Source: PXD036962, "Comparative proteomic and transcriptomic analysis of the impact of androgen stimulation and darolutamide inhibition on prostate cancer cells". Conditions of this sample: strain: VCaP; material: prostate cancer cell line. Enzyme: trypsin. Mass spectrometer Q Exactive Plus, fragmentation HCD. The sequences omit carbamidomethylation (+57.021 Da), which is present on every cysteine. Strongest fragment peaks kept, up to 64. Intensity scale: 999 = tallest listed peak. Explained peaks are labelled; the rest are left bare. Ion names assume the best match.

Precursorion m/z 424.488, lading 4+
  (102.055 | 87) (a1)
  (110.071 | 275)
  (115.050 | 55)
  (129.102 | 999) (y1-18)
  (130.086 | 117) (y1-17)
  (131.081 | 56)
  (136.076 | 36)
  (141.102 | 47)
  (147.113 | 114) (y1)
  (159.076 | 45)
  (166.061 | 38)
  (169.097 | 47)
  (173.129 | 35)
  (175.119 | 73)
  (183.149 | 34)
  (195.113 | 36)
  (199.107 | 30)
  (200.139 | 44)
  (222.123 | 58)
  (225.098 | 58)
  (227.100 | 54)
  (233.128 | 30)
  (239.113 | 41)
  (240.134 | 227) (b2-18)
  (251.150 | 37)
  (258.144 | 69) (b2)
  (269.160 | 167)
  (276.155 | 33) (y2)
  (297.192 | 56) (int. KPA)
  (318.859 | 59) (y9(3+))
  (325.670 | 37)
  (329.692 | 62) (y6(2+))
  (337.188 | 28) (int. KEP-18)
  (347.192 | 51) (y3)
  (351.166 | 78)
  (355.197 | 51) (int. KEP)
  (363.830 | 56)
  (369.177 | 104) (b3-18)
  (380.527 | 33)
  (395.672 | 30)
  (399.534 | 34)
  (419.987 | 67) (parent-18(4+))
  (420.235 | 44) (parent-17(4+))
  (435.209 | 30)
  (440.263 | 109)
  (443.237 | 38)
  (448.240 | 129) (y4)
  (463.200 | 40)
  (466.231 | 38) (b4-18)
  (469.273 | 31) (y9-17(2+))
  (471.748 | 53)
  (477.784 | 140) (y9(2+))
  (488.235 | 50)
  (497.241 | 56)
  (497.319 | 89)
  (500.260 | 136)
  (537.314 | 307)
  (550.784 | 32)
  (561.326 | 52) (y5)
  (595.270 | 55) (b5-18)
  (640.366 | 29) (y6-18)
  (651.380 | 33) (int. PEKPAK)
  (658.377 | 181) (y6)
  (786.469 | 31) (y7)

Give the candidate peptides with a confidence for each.
* EKEPEKPAKPLTAEK: near certain

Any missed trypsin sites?
1, namely after K2.

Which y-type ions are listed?
y1, y2, y3, y4, y5, y6, y7 and y9.

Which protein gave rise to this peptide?
Stromal membrane-associated protein 1 (SMAP1, Q8IYB5), residues 178 to 192.

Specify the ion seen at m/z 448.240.
The ion observed at m/z 448.240 is y4. It represents the last 4 residues (TAEK), charge 1+.